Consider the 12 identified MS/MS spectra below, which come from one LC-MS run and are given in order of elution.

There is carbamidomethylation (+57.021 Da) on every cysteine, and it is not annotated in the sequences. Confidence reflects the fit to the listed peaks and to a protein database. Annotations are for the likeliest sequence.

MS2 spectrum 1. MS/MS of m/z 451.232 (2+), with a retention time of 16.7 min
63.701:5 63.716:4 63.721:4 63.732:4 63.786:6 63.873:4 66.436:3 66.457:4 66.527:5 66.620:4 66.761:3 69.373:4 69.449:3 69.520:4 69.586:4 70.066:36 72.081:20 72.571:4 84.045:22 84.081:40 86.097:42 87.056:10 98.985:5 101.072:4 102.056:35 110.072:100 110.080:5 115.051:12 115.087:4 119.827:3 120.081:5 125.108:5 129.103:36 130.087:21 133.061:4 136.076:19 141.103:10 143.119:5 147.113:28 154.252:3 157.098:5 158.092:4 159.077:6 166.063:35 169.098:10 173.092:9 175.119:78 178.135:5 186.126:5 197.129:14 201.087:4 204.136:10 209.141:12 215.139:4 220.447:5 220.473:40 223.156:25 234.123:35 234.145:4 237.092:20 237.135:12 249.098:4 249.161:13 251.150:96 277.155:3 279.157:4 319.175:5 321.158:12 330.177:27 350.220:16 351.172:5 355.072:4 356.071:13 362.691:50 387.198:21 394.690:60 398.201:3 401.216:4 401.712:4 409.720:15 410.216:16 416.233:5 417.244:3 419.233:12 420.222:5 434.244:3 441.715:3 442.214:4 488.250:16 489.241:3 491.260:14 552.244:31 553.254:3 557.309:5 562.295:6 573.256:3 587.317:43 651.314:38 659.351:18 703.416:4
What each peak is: 147.113 is y(1) +K | 204.136 is y(2) +G | 351.172 is y(3) +M(ox) | 552.244 is y(5) +SN | 651.314 is y(6) +V | 394.690 is y(7)++ +H | 251.150 is b(2) +LH | 350.220 is b(3) +V | 129.103 is y(1)-H2O | 130.087 is y(1)-NH3 | 186.126 is y(2)-H2O | 401.216 is y(4)-CH4SO | 488.250 is y(5)-CH4SO | 587.317 is y(6)-CH4SO | 362.691 is y(7)-CH4SO++ | 223.156 is a(2) | 419.233 is parent-CH4SO++ | 72.081 is Imm-V | 84.081 is Imm-K-NH3 | 86.097 is Imm-L/I | 87.056 is Imm-N | 110.072 is Imm-H
Matches:
* LHVSNM(ox)GK 0.99
Explained intensity: 48%
Observed mass: 900.449 Da

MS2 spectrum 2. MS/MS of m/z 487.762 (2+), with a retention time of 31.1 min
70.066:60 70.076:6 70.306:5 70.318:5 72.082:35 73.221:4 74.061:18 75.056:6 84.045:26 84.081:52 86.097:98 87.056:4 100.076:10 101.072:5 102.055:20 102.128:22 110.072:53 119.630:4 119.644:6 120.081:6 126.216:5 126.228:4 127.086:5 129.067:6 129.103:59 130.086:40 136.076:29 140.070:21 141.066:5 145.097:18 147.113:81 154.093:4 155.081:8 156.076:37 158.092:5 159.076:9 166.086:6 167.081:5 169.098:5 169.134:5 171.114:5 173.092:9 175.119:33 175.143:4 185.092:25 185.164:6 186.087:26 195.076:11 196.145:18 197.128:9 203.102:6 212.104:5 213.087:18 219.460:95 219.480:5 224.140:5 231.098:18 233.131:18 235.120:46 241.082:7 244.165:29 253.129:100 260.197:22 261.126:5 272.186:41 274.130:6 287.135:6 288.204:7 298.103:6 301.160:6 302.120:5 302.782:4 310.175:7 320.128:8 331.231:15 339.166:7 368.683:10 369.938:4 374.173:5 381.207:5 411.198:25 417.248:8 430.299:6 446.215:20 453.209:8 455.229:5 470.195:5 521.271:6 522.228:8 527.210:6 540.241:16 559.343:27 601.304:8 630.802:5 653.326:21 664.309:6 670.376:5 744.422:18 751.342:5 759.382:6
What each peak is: 147.113 is y(1) +K | 260.197 is y(2) +I | 331.231 is y(3) +A | 430.299 is y(4) +V | 559.343 is y(5) +E | 744.422 is y(7) +GQ | 231.098 is b(2) +ET | 129.103 is y(1)-H2O | 130.086 is y(1)-NH3 | 670.376 is y(6)-NH3 | 213.087 is b(2)-H2O | 527.210 is b(5)-H2O | 102.055 is a(1) | 203.102 is a(2) | 287.135 is internal TGQ | 72.082 is Imm-V | 74.061 is Imm-T | 84.045 is Imm-E-H2O | 84.081 is Imm-K-NH3 | 86.097 is Imm-L/I | 101.072 is Imm-Q
Matches:
* ETGQEVAIK 0.99
Explained intensity: 35%
Observed mass: 973.509 Da

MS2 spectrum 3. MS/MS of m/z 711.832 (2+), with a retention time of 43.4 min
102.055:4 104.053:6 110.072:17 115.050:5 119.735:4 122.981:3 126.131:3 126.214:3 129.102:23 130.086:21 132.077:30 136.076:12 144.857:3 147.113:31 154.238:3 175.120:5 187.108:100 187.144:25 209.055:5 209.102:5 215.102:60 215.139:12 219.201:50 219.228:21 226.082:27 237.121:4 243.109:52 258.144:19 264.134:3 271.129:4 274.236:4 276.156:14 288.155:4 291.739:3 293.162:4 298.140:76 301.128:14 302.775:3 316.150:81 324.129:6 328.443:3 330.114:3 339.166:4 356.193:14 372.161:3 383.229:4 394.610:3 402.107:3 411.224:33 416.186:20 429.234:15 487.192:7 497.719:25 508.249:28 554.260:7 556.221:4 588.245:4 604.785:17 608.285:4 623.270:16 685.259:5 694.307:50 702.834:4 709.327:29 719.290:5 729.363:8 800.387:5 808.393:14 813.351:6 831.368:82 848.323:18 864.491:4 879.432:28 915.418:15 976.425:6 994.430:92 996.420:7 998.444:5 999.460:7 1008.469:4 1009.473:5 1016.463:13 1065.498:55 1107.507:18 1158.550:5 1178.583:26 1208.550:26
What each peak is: 147.113 is y(1) +K | 276.156 is y(2) +E | 508.249 is y(4) +TM | 623.270 is y(5) +D | 694.307 is y(6) +A | 831.368 is y(7) +H | 416.186 is y(7)++ | 994.430 is y(8) +Y | 497.719 is y(8)++ | 1107.507 is y(9) +I | 554.260 is y(9)++ | 1208.550 is y(10) +T | 604.785 is y(10)++ | 215.102 is b(2) +DV | 316.150 is b(3) +T | 429.234 is b(4) +I | 729.363 is b(6) +YH | 800.387 is b(7) +A | 915.418 is b(8) +D | 1016.463 is b(9) +T | 129.102 is y(1)-H2O | 130.086 is y(1)-NH3 | 258.144 is y(2)-H2O | 813.351 is y(7)-H2O | 976.425 is y(8)-H2O | 298.140 is b(3)-H2O | 411.224 is b(4)-H2O | 187.108 is a(2) | 288.155 is a(3) | 702.834 is parent-H2O++ | 187.144 is internal TI-CO | 209.102 is internal HA | 215.139 is internal TI | 301.128 is internal YH | 324.129 is internal HAD | 487.192 is internal YHAD | 102.055 is Imm-E | 104.053 is Imm-M | 110.072 is Imm-H | 136.076 is Imm-Y
Matches:
* DVTIYHADTMEK 0.99
Explained intensity: 67%
Observed mass: 1421.649 Da
Further peaks fit a co-eluting peptide: NQLGEAVTSCSVR, 2+, precursor 710.85. Ions: 175.120 is y(1) | 243.109 is b(2) | 356.193 is b(3) | 608.285 is y(5) | 709.327 is y(6) | 808.393 is y(7) | 879.432 is y(8) | 1065.498 is y(10) | 1178.583 is y(11)

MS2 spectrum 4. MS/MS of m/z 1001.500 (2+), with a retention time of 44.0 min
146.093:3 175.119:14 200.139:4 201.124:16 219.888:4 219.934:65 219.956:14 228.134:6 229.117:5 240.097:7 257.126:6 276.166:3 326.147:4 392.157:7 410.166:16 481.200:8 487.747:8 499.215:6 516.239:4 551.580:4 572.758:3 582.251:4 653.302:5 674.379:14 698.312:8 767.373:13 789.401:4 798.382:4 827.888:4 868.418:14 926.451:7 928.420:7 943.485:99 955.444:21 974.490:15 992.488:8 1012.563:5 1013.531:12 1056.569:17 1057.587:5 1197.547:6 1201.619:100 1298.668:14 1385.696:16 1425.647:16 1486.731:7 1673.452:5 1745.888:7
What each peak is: 674.379 is y(6) | 789.401 is y(7) +D | 943.485 is y(9) +PG | 1056.569 is y(10) +L | 1298.668 is y(13) +GGQ | 1385.696 is y(14) +S | 1486.731 is y(15) +T | 1745.888 is y(18) +STA | 257.126 is b(2) +QQ | 516.239 is b(5) +STA | 926.451 is y(9)-NH3 | 240.097 is b(2)-NH3 | 326.147 is b(3)-H2O | 499.215 is b(5)-NH3 | 928.420 is b(10)-H2O | 992.488 is parent-H2O++
Matches:
* QQSTATSGGQLPGDSNNIVK 0.90
Explained intensity: 35%
Observed mass: 2000.985 Da

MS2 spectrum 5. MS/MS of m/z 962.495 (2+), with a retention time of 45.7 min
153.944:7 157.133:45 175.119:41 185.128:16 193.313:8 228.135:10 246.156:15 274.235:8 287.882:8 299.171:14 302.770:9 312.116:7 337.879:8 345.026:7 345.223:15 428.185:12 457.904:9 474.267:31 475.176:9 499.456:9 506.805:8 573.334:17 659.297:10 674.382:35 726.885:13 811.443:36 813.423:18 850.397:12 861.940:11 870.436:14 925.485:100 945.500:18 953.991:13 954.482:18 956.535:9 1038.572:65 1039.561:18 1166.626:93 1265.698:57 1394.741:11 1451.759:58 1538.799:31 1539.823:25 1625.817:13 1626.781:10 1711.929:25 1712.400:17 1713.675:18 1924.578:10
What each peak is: 175.119 is y(1) +R | 246.156 is y(2) +A | 345.223 is y(3) +V | 474.267 is y(4) +E | 573.334 is y(5) +V | 674.382 is y(6) +T | 811.443 is y(7) +H | 925.485 is y(8) +N | 1038.572 is y(9) +I | 1166.626 is y(10) +Q | 1265.698 is y(11) +V | 1394.741 is y(12) +E | 1451.759 is y(13) +G | 1538.799 is y(14) +S | 1625.817 is y(15) +S | 813.423 is y(15)++ | 870.436 is y(16)++ +N | 185.128 is b(2) +AI | 299.171 is b(3) +N | 659.297 is b(7) | 157.133 is a(2) | 953.991 is parent-NH3++ | 228.135 is internal IN
Matches:
* AINSSGEVQINHTVEVAR 0.99
Explained intensity: 71%
Observed mass: 1922.975 Da

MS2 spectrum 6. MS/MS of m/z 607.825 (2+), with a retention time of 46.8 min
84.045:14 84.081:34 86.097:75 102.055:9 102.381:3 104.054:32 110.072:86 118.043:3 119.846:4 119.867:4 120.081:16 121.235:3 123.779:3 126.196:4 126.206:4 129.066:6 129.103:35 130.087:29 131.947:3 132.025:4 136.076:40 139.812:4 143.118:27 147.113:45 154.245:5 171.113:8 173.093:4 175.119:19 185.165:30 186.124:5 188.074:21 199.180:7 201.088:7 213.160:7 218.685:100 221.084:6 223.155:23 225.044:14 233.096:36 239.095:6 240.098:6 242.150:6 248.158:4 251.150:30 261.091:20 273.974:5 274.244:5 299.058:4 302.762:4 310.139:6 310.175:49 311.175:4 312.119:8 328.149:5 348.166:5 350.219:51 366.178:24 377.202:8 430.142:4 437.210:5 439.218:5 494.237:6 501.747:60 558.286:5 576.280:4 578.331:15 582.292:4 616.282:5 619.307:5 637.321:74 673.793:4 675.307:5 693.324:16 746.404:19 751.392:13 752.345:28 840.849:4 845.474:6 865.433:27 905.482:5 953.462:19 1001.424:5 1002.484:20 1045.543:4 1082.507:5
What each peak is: 147.113 is y(1) +K | 310.175 is y(2) +Y | 439.218 is y(3) +E | 637.321 is y(5) +PT | 752.345 is y(6) +D | 865.433 is y(7) +I | 1002.484 is y(8) +H | 501.747 is y(8)++ | 558.286 is y(9)++ +L | 213.160 is b(2) +VL | 350.219 is b(3) +H | 578.331 is b(5) +ID | 905.482 is b(8) +PTE | 129.103 is y(1)-H2O | 130.087 is y(1)-NH3 | 619.307 is y(5)-H2O | 185.165 is a(2) | 223.155 is internal LH-CO | 251.150 is internal LH | 310.139 is internal PTE-H2O | 328.149 is internal PTE | 366.178 is internal HID | 84.045 is Imm-E-H2O | 84.081 is Imm-K-NH3 | 86.097 is Imm-L/I | 102.055 is Imm-E | 110.072 is Imm-H | 136.076 is Imm-Y
Matches:
* VLHIDPTEYK 0.99
Explained intensity: 60%
Observed mass: 1213.635 Da

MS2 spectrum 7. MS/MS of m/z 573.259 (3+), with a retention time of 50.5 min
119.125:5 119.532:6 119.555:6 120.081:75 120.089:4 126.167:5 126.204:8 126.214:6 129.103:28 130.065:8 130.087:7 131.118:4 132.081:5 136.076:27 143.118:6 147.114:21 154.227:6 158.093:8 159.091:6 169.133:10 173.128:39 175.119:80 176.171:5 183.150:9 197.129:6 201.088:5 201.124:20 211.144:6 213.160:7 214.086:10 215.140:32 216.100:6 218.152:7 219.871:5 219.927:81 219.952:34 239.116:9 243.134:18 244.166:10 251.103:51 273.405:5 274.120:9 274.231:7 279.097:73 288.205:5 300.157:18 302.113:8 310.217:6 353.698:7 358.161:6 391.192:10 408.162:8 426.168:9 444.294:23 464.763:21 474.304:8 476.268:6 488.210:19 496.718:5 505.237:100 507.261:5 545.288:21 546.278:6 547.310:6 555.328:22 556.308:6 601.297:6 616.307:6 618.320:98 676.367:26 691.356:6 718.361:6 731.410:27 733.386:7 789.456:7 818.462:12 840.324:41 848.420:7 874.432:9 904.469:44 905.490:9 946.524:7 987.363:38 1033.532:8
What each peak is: 175.119 is y(1) +R | 391.192 is y(3) +TD | 505.237 is y(4) +N | 618.320 is y(5) +I | 731.410 is y(6) +I | 302.113 is b(2) +DW | 840.324 is b(7) | 987.363 is b(8) +M(ox) | 158.093 is y(1)-NH3 | 488.210 is y(4)-NH3 | 601.297 is y(5)-NH3 | 274.120 is a(2) | 159.091 is Imm-W
Matches:
* DWTHEGNM(ox)IINTDR 0.99
Explained intensity: 31%
Observed mass: 1716.755 Da
Further peaks fit a co-eluting peptide: LEDLSDSIVR, 2+, precursor 573.80. Ions: 243.134 is b(2) | 358.161 is b(3) | 474.304 is y(4) | 676.367 is y(6) | 904.469 is y(8)

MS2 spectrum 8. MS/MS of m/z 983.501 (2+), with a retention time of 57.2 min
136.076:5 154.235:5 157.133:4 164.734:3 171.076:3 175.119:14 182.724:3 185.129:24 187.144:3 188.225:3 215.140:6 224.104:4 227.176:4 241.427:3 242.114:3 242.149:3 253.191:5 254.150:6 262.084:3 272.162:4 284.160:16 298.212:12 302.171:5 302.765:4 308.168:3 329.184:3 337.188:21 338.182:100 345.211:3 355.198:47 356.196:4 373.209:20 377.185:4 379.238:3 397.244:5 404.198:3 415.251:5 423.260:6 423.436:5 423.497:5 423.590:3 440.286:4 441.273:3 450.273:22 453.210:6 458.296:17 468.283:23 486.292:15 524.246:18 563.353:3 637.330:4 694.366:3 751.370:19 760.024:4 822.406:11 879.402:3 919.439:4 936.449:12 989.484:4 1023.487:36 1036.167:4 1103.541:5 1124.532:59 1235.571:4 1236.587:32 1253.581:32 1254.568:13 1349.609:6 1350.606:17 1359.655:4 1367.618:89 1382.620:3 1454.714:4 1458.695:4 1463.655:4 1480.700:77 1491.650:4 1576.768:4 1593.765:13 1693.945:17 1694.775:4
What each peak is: 175.119 is y(1) +R | 338.182 is y(2) +Y | 453.210 is y(3) +D | 524.246 is y(4) +A | 637.330 is y(5) +I | 751.370 is y(6) +N | 822.406 is y(7) +A | 936.449 is y(8) +N | 1023.487 is y(9) +S | 1124.532 is y(10) +T | 1253.581 is y(11) +E | 1367.618 is y(12) +N | 1480.700 is y(13) +I | 185.129 is b(2) +LA | 272.162 is b(3) +S | 373.209 is b(4) +T | 486.292 is b(5) +I | 1235.571 is y(11)-H2O | 1349.609 is y(12)-H2O | 1576.768 is y(14)-NH3 | 254.150 is b(3)-H2O | 355.198 is b(4)-H2O | 468.283 is b(5)-H2O | 157.133 is a(2) | 345.211 is a(4) | 458.296 is a(5) | 187.144 is internal TI-CO | 215.140 is internal TI | 227.176 is internal II | 284.160 is internal STI-H2O | 302.171 is internal STI | 136.076 is Imm-Y
Matches:
* LASTIINETSNANIADYR 0.99
Explained intensity: 70%
Observed mass: 1964.987 Da

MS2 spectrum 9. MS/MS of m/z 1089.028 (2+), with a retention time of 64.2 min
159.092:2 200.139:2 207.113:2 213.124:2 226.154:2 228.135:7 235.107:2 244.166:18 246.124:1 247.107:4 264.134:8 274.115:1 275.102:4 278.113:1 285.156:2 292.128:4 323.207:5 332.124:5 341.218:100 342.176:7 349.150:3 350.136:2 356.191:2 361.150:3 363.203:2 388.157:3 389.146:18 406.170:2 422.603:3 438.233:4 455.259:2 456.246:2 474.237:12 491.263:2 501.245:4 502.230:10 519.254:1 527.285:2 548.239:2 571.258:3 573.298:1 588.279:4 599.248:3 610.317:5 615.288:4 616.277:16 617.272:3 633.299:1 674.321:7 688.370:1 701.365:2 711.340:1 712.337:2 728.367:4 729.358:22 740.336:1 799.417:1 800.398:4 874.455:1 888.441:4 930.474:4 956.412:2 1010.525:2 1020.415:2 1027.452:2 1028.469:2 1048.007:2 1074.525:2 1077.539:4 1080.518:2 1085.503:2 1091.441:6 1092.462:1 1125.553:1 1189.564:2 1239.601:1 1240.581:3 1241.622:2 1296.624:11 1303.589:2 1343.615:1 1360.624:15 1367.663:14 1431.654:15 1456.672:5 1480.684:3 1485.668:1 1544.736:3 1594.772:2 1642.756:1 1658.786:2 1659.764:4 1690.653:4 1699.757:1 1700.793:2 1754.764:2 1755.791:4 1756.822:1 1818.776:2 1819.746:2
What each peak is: 244.166 is y(2) +PK | 341.218 is y(3) +P | 456.246 is y(4) +D | 527.285 is y(5) +A | 674.321 is y(6) +M(ox) | 888.441 is y(8) +TI | 1074.525 is y(9) +W | 1189.564 is y(10) +D | 1303.589 is y(11) +N | 1360.624 is y(12) +G | 1431.654 is y(13) +A | 1544.736 is y(14) +I | 1658.786 is y(15) +N | 292.128 is b(2) +QY | 349.150 is b(3) +G | 406.170 is b(4) +G | 519.254 is b(5) +L | 633.299 is b(6) +N | 874.455 is b(9) +IAG | 226.154 is y(2)-H2O | 323.207 is y(3)-H2O | 438.233 is y(4)-H2O | 610.317 is y(6)-CH4SO | 1010.525 is y(9)-CH4SO | 1125.553 is y(10)-CH4SO | 1239.601 is y(11)-CH4SO | 1296.624 is y(12)-CH4SO | 1343.615 is y(12)-NH3 | 1367.663 is y(13)-CH4SO | 274.115 is b(2)-H2O | 275.102 is b(2)-NH3 | 332.124 is b(3)-NH3 | 388.157 is b(4)-H2O | 389.146 is b(4)-NH3 | 501.245 is b(5)-H2O | 502.230 is b(5)-NH3 | 615.288 is b(6)-H2O | 616.277 is b(6)-NH3 | 728.367 is b(7)-H2O | 729.358 is b(7)-NH3 | 799.417 is b(8)-H2O | 800.398 is b(8)-NH3 | 1085.503 is b(11)-H2O | 1818.776 is b(17)-H2O | 264.134 is a(2) | 491.263 is a(5) | 1080.518 is parent-NH3++ | 200.139 is internal LN-CO | 228.135 is internal LN | 278.113 is internal YGG | 285.156 is internal GLN | 342.176 is internal GGLN | 356.191 is internal NIAG | 159.092 is Imm-W
Matches:
* QYGGLNIAGNDWTIM(ox)ADPPK 0.90
Explained intensity: 75%
Observed mass: 2176.041 Da

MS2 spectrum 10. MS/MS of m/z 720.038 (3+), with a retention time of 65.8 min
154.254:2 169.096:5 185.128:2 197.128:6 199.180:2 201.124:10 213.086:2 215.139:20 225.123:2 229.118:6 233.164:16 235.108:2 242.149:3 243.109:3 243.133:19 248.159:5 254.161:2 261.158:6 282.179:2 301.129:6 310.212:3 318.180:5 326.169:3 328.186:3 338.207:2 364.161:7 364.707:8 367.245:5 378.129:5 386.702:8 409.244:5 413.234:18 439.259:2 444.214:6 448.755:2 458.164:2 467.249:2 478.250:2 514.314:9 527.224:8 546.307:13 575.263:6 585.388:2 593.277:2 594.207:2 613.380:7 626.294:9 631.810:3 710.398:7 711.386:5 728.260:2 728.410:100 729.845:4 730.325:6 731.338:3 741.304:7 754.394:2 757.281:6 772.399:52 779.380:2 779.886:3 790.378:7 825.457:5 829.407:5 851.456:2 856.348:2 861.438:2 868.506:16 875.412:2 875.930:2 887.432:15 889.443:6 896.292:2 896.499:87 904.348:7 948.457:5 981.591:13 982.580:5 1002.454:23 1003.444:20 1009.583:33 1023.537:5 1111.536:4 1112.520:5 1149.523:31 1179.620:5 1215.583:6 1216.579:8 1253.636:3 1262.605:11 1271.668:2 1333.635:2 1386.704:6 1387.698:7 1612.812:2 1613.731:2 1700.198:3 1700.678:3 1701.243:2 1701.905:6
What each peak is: 409.244 is y(3) +YVK | 546.307 is y(4) +H | 772.399 is y(6) +PE | 386.702 is y(6)++ | 887.432 is y(7) +D | 444.214 is y(7)++ | 1002.454 is y(8) +D | 1149.523 is y(9) +F | 575.263 is y(9)++ | 1262.605 is y(10) +L | 631.810 is y(10)++ | 1333.635 is y(11) +A | 254.161 is b(2) +RP | 367.245 is b(3) +L | 514.314 is b(4) +F | 613.380 is b(5) +V | 728.410 is b(6) +D | 364.707 is b(6)++ | 825.457 is b(7) +P | 413.234 is b(7)++ | 896.499 is b(8) +A | 448.755 is b(8)++ | 1009.583 is b(9) +L | 1271.668 is b(11) +FD | 1386.704 is b(12) +D | 1612.812 is b(14) +PE | 754.394 is y(6)-H2O | 710.398 is b(6)-H2O | 711.386 is b(6)-NH3 | 948.457 is b(16)-NH3++ | 585.388 is a(5) | 868.506 is a(8) | 981.591 is a(9) | 169.096 is internal PA | 185.128 is internal AL | 213.086 is internal DP | 233.164 is internal LF-CO | 261.158 is internal LF | 282.179 is internal PAL | 301.129 is internal HY | 364.161 is internal PEH | 378.129 is internal FDD | 527.224 is internal PEHY | 626.294 is internal PEHYV | 1387.698 is b(12) isotope
Matches:
* RPLFVDPALFDDPEHYVK 0.99
Explained intensity: 70%
Observed mass: 2157.092 Da
Further peaks fit a co-eluting peptide: ELIEIVNQGESIVHDTETK, 3+, precursor 718.70. Ions: 243.133 is b(2) | 248.159 is y(2) | 478.250 is y(4) | 593.277 is y(5) | 829.407 is y(7) | 1215.583 is y(11)

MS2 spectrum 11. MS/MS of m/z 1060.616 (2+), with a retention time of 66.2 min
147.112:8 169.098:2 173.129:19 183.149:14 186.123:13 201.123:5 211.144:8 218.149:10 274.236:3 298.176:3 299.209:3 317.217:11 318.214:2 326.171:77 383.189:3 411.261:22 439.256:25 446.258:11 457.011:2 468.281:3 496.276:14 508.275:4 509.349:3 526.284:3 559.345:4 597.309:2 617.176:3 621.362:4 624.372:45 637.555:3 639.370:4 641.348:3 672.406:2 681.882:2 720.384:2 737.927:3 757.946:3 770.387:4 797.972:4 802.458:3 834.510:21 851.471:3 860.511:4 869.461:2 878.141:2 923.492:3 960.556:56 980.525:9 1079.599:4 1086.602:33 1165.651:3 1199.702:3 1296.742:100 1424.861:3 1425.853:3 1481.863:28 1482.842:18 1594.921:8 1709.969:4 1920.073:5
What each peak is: 147.112 is y(1) +K | 218.149 is y(2) +A | 317.217 is y(3) +V | 446.258 is y(4) +E | 559.345 is y(5) +L | 860.511 is y(8) +STL | 1086.602 is y(10) +PE | 1199.702 is y(11) +I | 1296.742 is y(12) +P | 1481.863 is y(14) +GK | 1594.921 is y(15) +I | 797.972 is y(15)++ | 1709.969 is y(16) +D | 1920.073 is y(18) +PL | 960.556 is y(18)++ | 201.123 is b(2) +TV | 298.176 is b(3) +P | 411.261 is b(4) +L | 526.284 is b(5) +D | 639.370 is b(6) +I | 299.209 is y(3)-H2O | 508.275 is b(5)-H2O | 621.362 is b(6)-H2O | 173.129 is a(2) | 183.149 is internal PL-CO | 186.123 is internal GK | 211.144 is internal PL | 326.171 is internal PLD | 439.256 is internal PLDI | 496.276 is internal PLDIG | 624.372 is internal PLDIGK | 641.348 is internal PESTLL
Matches:
* TVPLDIGKPIPESTLLEVAK 0.99
Explained intensity: 83%
Observed mass: 2119.217 Da

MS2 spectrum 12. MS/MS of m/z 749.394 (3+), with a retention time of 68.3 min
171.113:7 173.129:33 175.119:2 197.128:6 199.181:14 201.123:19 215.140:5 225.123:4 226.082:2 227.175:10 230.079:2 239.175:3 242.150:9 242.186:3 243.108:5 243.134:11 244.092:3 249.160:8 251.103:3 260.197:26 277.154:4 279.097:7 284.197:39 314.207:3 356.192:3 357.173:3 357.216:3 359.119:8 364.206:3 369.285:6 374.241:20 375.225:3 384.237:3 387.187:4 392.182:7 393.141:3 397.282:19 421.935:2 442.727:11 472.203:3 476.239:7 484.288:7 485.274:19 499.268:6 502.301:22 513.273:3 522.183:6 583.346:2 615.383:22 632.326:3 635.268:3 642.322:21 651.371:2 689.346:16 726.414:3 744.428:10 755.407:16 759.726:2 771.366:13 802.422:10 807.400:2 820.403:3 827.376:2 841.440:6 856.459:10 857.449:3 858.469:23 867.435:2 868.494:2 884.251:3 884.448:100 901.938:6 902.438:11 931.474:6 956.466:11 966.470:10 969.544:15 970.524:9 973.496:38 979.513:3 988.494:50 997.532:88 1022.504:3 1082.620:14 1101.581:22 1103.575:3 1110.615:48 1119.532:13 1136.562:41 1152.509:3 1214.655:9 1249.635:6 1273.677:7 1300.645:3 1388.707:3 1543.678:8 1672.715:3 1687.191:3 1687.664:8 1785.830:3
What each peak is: 260.197 is y(2) +LK | 374.241 is y(3) +N | 502.301 is y(4) +Q | 615.383 is y(5) +I | 744.428 is y(6) +E | 858.469 is y(7) +N | 973.496 is y(8) +D | 1136.562 is y(9) +Y | 1249.635 is y(10) +L | 384.237 is b(3) +INR | 513.273 is b(4) +E | 642.322 is b(5) +E | 755.407 is b(6) +I | 884.448 is b(7) +E | 442.727 is b(7)++ | 997.532 is b(8) +L | 499.268 is b(8)++ | 1110.615 is b(9) +L | 1273.677 is b(10) +Y | 1388.707 is b(11) +D | 242.186 is y(2)-H2O | 357.216 is y(3)-NH3 | 484.288 is y(4)-H2O | 485.274 is y(4)-NH3 | 726.414 is y(6)-H2O | 364.206 is y(6)-NH3++ | 841.440 is y(7)-NH3 | 956.466 is y(8)-NH3 | 1119.532 is y(9)-NH3 | 979.513 is b(8)-H2O | 807.400 is b(13)-H2O++ | 856.459 is a(7) | 969.544 is a(8) | 1082.620 is a(9) | 199.181 is internal LL-CO | 215.140 is internal EI-CO | 225.123 is internal EI-H2O | 226.082 is internal NE-H2O | 227.175 is internal LL | 230.079 is internal DN | 242.150 is internal IQ | 243.108 is internal QN | 243.134 is internal EI | 244.092 is internal NE | 249.160 is internal LY-CO | 251.103 is internal YD-CO | 277.154 is internal LY | 279.097 is internal YD | 356.192 is internal IQN | 359.119 is internal DNE | 392.182 is internal LYD | 393.141 is internal YDN | 472.203 is internal DNEI | 522.183 is internal YDNE
Matches:
* INREEIELLYDNEIQNLK 0.99
Explained intensity: 66%
Observed mass: 2245.160 Da
Further peaks fit a co-eluting peptide: GIILIGEIGGVAEEK, 2+, precursor 749.43. Ions: 171.113 is b(2) | 284.197 is b(3) | 397.282 is b(4) | 476.239 is y(4) | 632.326 is y(6) | 689.346 is y(7) | 931.474 is y(9) | 988.494 is y(10) | 1101.581 is y(11)

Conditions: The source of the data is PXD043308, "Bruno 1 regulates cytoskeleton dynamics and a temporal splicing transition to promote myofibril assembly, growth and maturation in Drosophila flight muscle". Organism of origin: Drosophila melanogaster. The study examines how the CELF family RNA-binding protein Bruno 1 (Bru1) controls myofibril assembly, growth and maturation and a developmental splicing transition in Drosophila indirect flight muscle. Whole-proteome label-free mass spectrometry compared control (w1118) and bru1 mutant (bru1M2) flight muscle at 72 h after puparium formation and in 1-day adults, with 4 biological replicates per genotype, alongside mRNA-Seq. The sample: material: flight muscle. Cleavage enzyme: trypsin. Tandem mass spectra were obtained on Q Exactive HF by means of HCD fragmentation.